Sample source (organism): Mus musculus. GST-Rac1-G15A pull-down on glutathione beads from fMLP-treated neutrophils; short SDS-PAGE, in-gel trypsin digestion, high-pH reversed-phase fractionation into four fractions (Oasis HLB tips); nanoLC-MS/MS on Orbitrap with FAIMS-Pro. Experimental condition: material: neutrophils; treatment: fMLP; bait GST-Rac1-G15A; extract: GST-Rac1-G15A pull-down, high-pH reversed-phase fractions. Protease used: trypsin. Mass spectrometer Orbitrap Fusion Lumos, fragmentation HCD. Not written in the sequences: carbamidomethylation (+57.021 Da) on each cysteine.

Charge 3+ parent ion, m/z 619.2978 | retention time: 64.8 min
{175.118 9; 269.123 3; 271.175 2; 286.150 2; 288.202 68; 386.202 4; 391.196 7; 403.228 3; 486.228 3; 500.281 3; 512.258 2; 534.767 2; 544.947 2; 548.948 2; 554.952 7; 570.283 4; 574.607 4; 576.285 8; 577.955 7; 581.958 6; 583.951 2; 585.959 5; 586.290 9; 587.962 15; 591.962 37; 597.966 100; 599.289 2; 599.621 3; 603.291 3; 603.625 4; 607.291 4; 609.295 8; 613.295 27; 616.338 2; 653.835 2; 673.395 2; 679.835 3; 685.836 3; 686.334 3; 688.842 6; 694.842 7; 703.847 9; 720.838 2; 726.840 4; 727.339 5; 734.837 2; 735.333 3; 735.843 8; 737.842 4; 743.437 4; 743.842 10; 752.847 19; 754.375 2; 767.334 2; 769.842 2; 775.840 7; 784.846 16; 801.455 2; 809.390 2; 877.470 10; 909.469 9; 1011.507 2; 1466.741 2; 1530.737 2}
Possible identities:
  ERAEISM(+15.99)LEGAVLDIR with a calcium ion in place of two protons (+37.947 Da); the site is not settled 0.90
Taxon: Schistosoma japonicum; Measured neutral mass: 1854.872 Da
Fragment assignments:
175.118 y1
269.123 b2-NH3
271.175 y2-NH3
286.150 b2
288.202 y2
386.202 y3-NH3
403.228 y3
486.228 b4
512.258 y9^2+
576.285 y15^3+
597.966 precursor-CH4SO^3+
613.295 precursor-H2O^3+
653.835 y12-CH4SO^2+
685.836 y12^2+
686.334 y12^2+ 13C
727.339 b13^2+
743.437 y7
775.840 b14-H2O^2+
784.846 b14^2+